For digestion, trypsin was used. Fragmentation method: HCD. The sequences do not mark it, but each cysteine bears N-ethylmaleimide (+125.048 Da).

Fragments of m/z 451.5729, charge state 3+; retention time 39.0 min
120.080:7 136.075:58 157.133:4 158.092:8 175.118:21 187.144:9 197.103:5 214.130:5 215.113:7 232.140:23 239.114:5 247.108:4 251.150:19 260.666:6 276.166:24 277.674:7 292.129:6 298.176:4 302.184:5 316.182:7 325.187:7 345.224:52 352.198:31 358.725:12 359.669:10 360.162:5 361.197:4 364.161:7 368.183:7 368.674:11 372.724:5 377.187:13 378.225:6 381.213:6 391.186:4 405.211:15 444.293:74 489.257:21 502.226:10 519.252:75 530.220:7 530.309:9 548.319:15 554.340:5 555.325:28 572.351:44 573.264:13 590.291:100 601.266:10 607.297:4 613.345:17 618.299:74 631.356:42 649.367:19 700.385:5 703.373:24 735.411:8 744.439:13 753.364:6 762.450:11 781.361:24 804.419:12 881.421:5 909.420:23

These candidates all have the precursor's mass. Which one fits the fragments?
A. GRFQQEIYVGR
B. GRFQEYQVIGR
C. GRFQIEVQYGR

Choice B, GRFQEYQVIGR.

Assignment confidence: 99%
Annotated peaks: immonium F (120.080); immonium Y (136.075); y1-NH3 (158.092); y1 (175.118); b2-NH3 (197.103); b2 (214.130); y2-NH3 (215.113); y2 (232.140); int YQ (292.129); y3 (345.224); b3 (361.197); b6++ (391.186); y4 (444.293); b4 (489.257); y5-NH3 (555.325); y5 (572.351); b5-NH3 (601.266); b5 (618.299); y6 (735.411); a6 (753.364); b6 (781.361); a7 (881.421); b7 (909.420)
Probable co-eluting peptide: GQAYVALSRATSK, 3+, precursor 451.25. Ions: b5 (519.252); b6 (590.291); b7 (703.373); y7 (762.450)